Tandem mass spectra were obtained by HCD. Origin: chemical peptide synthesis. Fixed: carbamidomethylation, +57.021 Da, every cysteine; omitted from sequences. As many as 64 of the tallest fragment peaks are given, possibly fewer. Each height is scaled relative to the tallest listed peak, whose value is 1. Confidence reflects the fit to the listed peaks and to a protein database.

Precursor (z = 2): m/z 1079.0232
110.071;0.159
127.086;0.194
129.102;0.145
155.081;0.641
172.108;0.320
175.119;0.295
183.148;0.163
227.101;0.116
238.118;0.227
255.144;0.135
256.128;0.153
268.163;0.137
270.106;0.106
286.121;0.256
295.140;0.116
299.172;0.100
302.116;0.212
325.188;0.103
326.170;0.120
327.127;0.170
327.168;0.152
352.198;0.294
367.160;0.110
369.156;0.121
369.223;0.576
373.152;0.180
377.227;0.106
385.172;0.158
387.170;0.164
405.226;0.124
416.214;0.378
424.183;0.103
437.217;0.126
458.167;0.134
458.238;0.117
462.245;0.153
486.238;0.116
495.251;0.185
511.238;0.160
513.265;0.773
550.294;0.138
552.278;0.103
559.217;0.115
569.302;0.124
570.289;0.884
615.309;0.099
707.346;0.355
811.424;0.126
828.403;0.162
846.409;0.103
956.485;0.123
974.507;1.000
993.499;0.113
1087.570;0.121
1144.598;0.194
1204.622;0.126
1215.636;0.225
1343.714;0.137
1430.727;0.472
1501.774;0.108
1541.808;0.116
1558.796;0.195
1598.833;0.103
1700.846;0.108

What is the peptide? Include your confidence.
1. GDPGMTGPTGAAGLPGLHGPPGDK 98%

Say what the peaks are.
- 110.071: imm H
- 127.086: int(PG-CO)
- 129.102: y1-H2O
- 155.081: int(PG)
- 238.118: int(TGP-H2O)
- 256.128: int(TGP)
- 268.163: int(GLP)
- 270.106: b3
- 286.121: int(PGM)
- 325.188: int(GLPG)
- 327.127: b4
- 327.168: int(PTGA)
- 367.160: int(PPGD)
- 387.170: int(PGMT)
- 405.226: int(PGLH)
- 416.214: y4
- 458.167: b5
- 462.245: int(PGLHG)
- 495.251: y5-H2O
- 513.265: y5
- 552.278: y6-H2O
- 559.217: b6
- 570.289: y6
- 707.346: y7
- 956.485: y10-H2O
- 974.507: y10
- 1087.570: y11
- 1144.598: y12
- 1215.636: y13
- 1343.714: y15
- 1541.808: y17
- 1598.833: y18

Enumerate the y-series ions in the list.
y4, y5, y6, y7, y10, y11, y12, y13, y15, y17 and y18.